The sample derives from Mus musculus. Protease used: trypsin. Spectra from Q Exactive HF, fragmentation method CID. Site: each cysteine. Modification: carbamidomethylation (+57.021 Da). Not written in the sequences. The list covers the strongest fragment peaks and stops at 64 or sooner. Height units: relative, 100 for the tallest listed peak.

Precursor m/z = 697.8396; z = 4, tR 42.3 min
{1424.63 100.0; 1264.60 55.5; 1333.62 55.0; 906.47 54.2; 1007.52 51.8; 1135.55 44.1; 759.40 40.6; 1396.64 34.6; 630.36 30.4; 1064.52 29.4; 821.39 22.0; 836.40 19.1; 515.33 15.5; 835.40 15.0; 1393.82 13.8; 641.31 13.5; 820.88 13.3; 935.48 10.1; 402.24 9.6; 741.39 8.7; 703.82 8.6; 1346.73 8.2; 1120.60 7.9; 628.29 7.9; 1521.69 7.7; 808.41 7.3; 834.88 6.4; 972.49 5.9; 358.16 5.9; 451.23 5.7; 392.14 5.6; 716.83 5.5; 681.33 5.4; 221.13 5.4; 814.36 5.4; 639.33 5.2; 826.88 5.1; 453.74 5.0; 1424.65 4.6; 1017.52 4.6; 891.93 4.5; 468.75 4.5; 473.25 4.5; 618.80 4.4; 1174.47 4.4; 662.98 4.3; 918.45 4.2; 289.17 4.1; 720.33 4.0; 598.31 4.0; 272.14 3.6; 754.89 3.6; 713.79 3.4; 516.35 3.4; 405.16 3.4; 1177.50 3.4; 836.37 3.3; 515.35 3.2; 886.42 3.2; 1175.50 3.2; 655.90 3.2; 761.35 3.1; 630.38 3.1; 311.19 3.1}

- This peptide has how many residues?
  A total of 23 residues.

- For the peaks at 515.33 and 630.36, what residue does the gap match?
  The difference is 115.03, which corresponds to aspartate (D), residue mass 115.03.

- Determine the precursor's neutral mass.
  Evaluating 4 × (m/z − 1.00728) gives 2787.329 Da.

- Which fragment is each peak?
  272.14 [y(2)-17], 289.17 [y(2)], 358.16 [int EDL], 392.14 [int FED], 402.24 [y(3)], 405.16 [int CPF], 451.23 [b(4)], 453.74 [y(7)^2+], 515.33 [y(4)], 598.31 [b(5)], 628.29 [b(16)^3+], 630.36 [y(5)], 681.33 [b(6)-18], 703.82 [b(12)-18^2+], 720.33 [b(18)^3+], 741.39 [y(6)-18], 759.40 [y(6)], 761.35 [b(13)^2+], 808.41 [a(7)], 834.88 [b(14)^2+], 836.40 [b(7)], 906.47 [y(7)], 935.48 [b(8)], 1007.52 [y(8)], 1064.52 [b(9)], 1120.60 [y(9)], 1135.55 [b(10)], 1264.60 [b(11)], 1346.73 [y(11)-18], 1396.64 [a(12)], 1424.63 [b(12)], 1521.69 [b(13)]

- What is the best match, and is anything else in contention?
  HLAEFTHVEAECPFLTFEDLLNR [confident, 99%]